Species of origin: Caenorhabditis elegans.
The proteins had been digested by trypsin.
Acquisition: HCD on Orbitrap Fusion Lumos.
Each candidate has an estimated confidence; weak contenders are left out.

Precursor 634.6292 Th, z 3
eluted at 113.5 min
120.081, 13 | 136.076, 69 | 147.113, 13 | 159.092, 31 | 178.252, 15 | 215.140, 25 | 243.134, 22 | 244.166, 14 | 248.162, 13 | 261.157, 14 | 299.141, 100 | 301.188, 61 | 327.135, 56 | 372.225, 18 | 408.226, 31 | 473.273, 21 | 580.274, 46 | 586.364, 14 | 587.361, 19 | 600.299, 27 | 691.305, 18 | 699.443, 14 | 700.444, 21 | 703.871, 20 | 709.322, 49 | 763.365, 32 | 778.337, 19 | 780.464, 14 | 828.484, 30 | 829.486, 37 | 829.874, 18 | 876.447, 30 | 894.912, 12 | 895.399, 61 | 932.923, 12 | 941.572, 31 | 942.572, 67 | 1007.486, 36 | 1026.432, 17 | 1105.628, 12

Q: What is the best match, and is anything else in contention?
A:
* KEVNEYLMWEGDFGGK: 99%

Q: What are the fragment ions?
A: {"136.076": "imm. Y", "895.399": "y8", "709.322": "y7", "580.274": "y6", "1007.486": "b8", "763.365": "b6", "408.226": "y4", "159.092": "imm. W", "876.447": "b7", "600.299": "b5", "691.305": "y7-H2O", "1026.432": "y9", "261.157": "y3", "147.113": "y1", "120.081": "imm. F"}

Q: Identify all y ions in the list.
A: y1, y3, y4, y6, y7, y8 and y9.

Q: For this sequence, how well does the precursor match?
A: With a calculated m/z of 634.6295, the error comes to -0.4 ppm.

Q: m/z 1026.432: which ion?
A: You are looking at y9 at m/z 1026.432, which corresponds to the last 9 residues (MWEGDFGGK), charge 1+.

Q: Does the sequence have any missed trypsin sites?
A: 1, located after K1.